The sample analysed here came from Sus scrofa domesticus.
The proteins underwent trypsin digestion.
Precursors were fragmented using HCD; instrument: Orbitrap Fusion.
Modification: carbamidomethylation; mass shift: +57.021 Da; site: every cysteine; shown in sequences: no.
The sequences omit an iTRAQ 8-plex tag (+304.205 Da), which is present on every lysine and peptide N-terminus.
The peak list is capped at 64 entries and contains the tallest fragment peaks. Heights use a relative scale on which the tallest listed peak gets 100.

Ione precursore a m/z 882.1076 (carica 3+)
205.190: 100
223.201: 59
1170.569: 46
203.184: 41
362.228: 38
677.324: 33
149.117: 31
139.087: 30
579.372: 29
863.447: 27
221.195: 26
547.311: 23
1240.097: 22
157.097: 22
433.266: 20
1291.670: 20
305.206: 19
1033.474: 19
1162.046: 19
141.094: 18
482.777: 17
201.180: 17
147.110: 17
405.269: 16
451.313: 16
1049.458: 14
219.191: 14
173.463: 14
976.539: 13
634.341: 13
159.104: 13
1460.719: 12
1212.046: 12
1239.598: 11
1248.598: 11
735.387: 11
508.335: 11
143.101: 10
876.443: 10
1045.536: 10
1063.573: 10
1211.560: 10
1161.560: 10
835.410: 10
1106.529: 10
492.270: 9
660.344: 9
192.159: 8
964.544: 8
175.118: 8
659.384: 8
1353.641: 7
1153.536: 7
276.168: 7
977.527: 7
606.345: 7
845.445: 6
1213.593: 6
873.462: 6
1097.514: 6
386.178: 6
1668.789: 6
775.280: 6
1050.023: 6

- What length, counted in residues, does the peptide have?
  19 residues.

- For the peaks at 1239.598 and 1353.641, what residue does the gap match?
  The distance between the peaks is 114.043, which fits the residue mass of asparagine (N), 114.043.

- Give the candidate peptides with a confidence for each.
  GANSTQLSIDNCDRNDAGK (confidence 99%)

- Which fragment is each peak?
  b(1)+ 362.228 | internal DRN 386.178 | a(2)+ 405.269 | b(2)+ 433.266 | y(1)+ 451.313 | y(6)++ 482.777 | y(2)+ 508.335 | b(3)+ 547.311 | y(3)+ 579.372 | a(4)+ 606.345 | b(4)+ 634.341 | y(9)++ 677.324 | b(5)+ 735.387 | b(6)-H2O+ 845.445 | b(6)+ 863.447 | parent-NH3+++ 876.443 | y(6)+ 964.544 | b(7)+ 976.539 | b(16)++ 1033.474 | b(8)-H2O+ 1045.536 | b(8)+ 1063.573 | b(18)++ 1097.514 | y(17)++ 1106.529 | y(8)+ 1239.598 | b(10)+ 1291.670 | y(9)+ 1353.641 | y(12)+ 1668.789